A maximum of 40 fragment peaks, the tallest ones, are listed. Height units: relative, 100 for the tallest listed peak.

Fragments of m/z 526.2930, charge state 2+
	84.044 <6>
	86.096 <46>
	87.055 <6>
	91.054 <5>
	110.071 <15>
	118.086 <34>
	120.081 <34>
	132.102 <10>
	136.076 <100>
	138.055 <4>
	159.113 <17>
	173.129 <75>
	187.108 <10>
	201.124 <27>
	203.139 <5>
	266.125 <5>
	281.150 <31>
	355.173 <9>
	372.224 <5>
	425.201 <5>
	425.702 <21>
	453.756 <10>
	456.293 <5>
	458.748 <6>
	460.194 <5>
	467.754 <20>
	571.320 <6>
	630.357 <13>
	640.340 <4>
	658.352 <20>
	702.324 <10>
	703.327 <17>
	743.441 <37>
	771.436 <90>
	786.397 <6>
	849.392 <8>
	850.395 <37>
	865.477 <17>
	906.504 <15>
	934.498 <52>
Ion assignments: 86.096 = imm. L/I; 118.086 = y1; 136.076 = imm. Y; 159.113 = a2; 173.129 = internal SL-CO; 187.108 = b2; 201.124 = internal SL; 281.150 = y2; 456.293 = b4; 458.748 = b8-H2O²⁺; 467.754 = b8²⁺; 571.320 = b5; 630.357 = a6; 640.340 = b6-H2O; 658.352 = b6; 743.441 = a7; 771.436 = b7; 865.477 = y7; 906.504 = a8; 934.498 = b8
Leading candidate: SVIRDSLYV
How sure: very strong, 99%
Modified residues: none | Mass error: +0.5 ppm | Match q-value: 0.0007 | Protein match: Profilin-2 (PFN2, P35080) | Taxon: Homo sapiens

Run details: Derived from Homo sapiens. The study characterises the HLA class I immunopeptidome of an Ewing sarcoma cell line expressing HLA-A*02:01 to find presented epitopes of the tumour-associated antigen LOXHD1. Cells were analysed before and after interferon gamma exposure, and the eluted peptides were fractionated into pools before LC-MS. Sample conditions: run type: fraction series; strain: SK-N-MC expressing HLA-A*02:01; material: cells; health: Ewing sarcoma; treatment: interferon gamma; dose: 100 IU/mL; time: 24 h; extract: HLA class I peptides (bb7.2 immunoprecipitation); fraction: 10. The analysis was done without digesting the sample with a protease. Spectra were acquired by HCD fragmentation; the instrument was Orbitrap Fusion.